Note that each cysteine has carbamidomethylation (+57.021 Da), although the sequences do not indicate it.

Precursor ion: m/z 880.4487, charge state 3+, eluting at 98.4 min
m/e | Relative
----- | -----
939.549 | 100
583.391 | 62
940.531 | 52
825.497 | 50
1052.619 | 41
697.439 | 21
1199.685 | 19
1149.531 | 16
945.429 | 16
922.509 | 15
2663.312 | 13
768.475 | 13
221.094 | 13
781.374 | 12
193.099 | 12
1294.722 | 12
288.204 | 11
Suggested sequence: DSWKEDALFGYQFLNGANPVVLR - probable
Formula: C122H179N31O35
Precursor error: +2.4 ppm
Matched intensity: 81%
Bonds covered: 10 of 22
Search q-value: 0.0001
Protein's organism: Homo sapiens
Precursor neutral mass: 2638.324 Da
Annotation:
- internal GY-CO, 193.099
- internal GY, 221.094
- y2, 288.204
- y5, 583.391
- y6, 697.439
- y7, 768.475
- y8, 825.497
- y9-NH3, 922.509
- y9, 939.549
- b8, 945.429
- y10, 1052.619
- b10, 1149.531
- y11, 1199.685

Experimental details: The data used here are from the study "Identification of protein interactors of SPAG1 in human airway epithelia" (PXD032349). The sample originates from Homo sapiens. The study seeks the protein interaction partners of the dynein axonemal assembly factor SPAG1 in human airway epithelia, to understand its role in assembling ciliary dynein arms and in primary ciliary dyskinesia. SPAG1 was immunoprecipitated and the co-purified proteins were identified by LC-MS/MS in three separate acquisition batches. Digestion protease: trypsin. Spectra were acquired by HCD fragmentation; the instrument was Q Exactive HF.